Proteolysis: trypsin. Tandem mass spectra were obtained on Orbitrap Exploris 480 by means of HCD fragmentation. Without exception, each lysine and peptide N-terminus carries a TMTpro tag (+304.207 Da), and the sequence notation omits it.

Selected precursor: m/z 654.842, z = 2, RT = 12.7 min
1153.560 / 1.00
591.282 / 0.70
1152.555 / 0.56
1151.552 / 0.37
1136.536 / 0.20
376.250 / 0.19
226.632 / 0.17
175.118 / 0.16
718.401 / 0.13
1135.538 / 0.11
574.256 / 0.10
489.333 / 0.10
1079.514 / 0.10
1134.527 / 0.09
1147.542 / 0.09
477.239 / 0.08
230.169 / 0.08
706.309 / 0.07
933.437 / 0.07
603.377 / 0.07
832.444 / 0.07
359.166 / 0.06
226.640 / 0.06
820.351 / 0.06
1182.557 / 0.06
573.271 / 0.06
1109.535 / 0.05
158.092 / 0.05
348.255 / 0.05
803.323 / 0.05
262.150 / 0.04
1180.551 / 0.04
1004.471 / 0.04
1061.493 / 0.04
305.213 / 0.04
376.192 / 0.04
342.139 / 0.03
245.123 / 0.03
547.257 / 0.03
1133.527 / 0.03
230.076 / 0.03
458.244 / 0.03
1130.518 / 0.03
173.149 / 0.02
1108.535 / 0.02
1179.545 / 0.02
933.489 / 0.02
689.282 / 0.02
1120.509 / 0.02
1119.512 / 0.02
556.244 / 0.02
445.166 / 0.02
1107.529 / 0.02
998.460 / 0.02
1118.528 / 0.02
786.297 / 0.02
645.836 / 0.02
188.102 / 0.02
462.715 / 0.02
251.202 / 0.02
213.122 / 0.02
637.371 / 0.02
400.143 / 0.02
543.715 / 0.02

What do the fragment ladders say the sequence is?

Precursor: m/z 654.842; charge: 2+; neutral mass: 1307.669 Da.

y series from the C-terminal end, starting value H2O + H+ (19.018):
y1 175.118: +156.100 = R
y2 262.150: +87.032 = S
y3 376.192: +114.042 = N
y4 477.239: +101.047 = T
y5 591.282: +114.043 = N
y6 706.309: +115.027 = D
y7 820.351: +114.042 = N
y8 933.437: +113.086 = L/I
Gap from the last y ion to MH+: 375.24 = A with the terminal +304.21

With a proton (1.007) as the starting point, the b ladder from the N-terminus reads:
b1 376.250: +375.243 = A with the terminal +304.21
b2 489.333: +113.083 = L/I
b3 603.377: +114.044 = N
b4 718.401: +115.024 = D
b5 832.444: +114.043 = N
b6 933.489: +101.045 = T
Beyond the last b ion, up to the whole peptide (MH+, less water): 357.18 = an unread stretch

The sequence assigned to this spectrum is AINDNTNSR, and its computed mass is 1307.675 Da. The ladders do not distinguish L from I.

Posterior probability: 99%
Fragment annotation:
  158.092 y1-NH3
  175.118 y1
  245.123 y2-NH3
  262.150 y2
  305.213 tag ion
  348.255 a1
  359.166 y3-NH3
  376.192 y3
  376.250 b1
  445.166 int. NDNT
  477.239 y4
  489.333 b2
  573.271 y5-H2O
  574.256 y5-NH3
  591.282 y5
  603.377 b3
  645.836 precursor-H2O^2+
  689.282 y6-NH3
  706.309 y6
  718.401 b4
  803.323 y7-NH3
  820.351 y7
  832.444 b5
  933.437 y8
  933.489 b6